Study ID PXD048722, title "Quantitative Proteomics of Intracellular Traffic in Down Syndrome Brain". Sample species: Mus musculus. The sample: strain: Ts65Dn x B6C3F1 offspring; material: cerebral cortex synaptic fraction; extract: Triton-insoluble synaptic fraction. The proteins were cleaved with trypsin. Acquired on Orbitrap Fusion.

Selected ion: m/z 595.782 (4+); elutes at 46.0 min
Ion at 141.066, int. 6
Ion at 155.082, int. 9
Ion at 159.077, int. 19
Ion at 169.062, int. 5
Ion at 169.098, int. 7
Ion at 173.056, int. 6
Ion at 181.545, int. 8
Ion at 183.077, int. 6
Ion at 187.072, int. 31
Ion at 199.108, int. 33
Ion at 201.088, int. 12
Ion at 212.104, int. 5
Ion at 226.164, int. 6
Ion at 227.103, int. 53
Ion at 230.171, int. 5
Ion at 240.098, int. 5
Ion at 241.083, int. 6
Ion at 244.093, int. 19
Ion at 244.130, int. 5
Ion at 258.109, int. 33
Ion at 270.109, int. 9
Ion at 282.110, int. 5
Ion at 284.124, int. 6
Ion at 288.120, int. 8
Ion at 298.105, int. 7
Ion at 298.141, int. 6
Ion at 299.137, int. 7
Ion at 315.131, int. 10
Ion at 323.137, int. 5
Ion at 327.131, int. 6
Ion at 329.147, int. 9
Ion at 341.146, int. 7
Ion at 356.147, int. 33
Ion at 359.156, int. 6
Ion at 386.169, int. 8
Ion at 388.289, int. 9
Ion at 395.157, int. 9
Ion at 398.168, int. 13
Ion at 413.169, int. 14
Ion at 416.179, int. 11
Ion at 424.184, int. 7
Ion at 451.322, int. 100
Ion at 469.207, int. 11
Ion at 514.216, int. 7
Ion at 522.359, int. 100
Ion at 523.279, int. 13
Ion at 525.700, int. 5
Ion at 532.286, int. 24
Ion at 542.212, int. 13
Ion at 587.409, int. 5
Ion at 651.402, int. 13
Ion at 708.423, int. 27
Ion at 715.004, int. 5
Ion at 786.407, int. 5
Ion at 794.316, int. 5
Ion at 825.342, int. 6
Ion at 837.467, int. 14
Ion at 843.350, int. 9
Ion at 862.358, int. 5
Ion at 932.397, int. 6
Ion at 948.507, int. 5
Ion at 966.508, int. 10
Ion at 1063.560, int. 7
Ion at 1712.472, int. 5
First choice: AGEASAESTGAADGAAPEEGEAK[TMTpro]
Chance of being right: 99%
Mods: a TMTpro tag on K23
Chemical formula: C90[13C]7H155N25[15N]2O42
Calculated monoisotopic mass: 2379.0998 Da
Share of listed intensity explained: 81%
Protein: Brain acid soluble protein 1 (Basp1, Q91XV3)
Position in protein: 124-146
Species: Mus musculus
Precursor neutral mass: 2379.099 Da
Order not shown by the fragments: A1-E3, A6-A11, A12-A16
Marked peaks:
Ion at 141.066, int. 6 = int. AS-H2O
Ion at 155.082, int. 9 = ?
Ion at 159.077, int. 19 = int. AS
Ion at 169.062, int. 5 = int. GE-H2O
Ion at 169.098, int. 7 = int. AP
Ion at 173.056, int. 6 = int. DG
Ion at 181.545, int. 8 = ?
Ion at 183.077, int. 6 = int. EA-H2O
Ion at 187.072, int. 31 = int. GE
Ion at 199.108, int. 33 = int. PE-CO
Ion at 201.088, int. 12 = int. EA
Ion at 212.104, int. 5 = ?
Ion at 226.164, int. 6 = y1 2+
Ion at 227.103, int. 53 = int. PE
Ion at 230.171, int. 5 = ?
Ion at 240.098, int. 5 = b3-H2O
Ion at 241.083, int. 6 = ?
Ion at 244.093, int. 19 = int. ADG
Ion at 244.130, int. 5 = ?
Ion at 258.109, int. 33 = b3
Ion at 270.109, int. 9 = int. EAS-H2O
Ion at 282.110, int. 5 = ?
Ion at 284.124, int. 6 = ?
Ion at 288.120, int. 8 = int. EAS
Ion at 298.105, int. 7 = ?
Ion at 298.141, int. 6 = int. APE
Ion at 299.137, int. 7 = ?
Ion at 315.131, int. 10 = int. GAAD
Ion at 323.137, int. 5 = ?
Ion at 327.131, int. 6 = ?
Ion at 329.147, int. 9 = b4
Ion at 341.146, int. 7 = ?
Ion at 356.147, int. 33 = int. PEE
Ion at 359.156, int. 6 = int. EASA
Ion at 386.169, int. 8 = ?
Ion at 388.289, int. 9 = ?
Ion at 395.157, int. 9 = ?
Ion at 398.168, int. 13 = b5-H2O
Ion at 413.169, int. 14 = int. PEEG
Ion at 416.179, int. 11 = b5
Ion at 424.184, int. 7 = ?
Ion at 451.322, int. 100 = y1
Ion at 469.207, int. 11 = b6-H2O
Ion at 514.216, int. 7 = ?
Ion at 522.359, int. 100 = y2
Ion at 523.279, int. 13 = y7-H2O 2+
Ion at 525.700, int. 5 = ?
Ion at 532.286, int. 24 = y7 2+
Ion at 542.212, int. 13 = int. PEEGE
Ion at 587.409, int. 5 = ?
Ion at 651.402, int. 13 = y3
Ion at 708.423, int. 27 = y4
Ion at 715.004, int. 5 = ?
Ion at 786.407, int. 5 = ?
Ion at 794.316, int. 5 = ?
Ion at 825.342, int. 6 = ?
Ion at 837.467, int. 14 = y5
Ion at 843.350, int. 9 = b10-H2O
Ion at 862.358, int. 5 = ?
Ion at 932.397, int. 6 = b11
Ion at 948.507, int. 5 = y6-H2O
Ion at 966.508, int. 10 = y6
Ion at 1063.560, int. 7 = y7
Ion at 1712.472, int. 5 = ?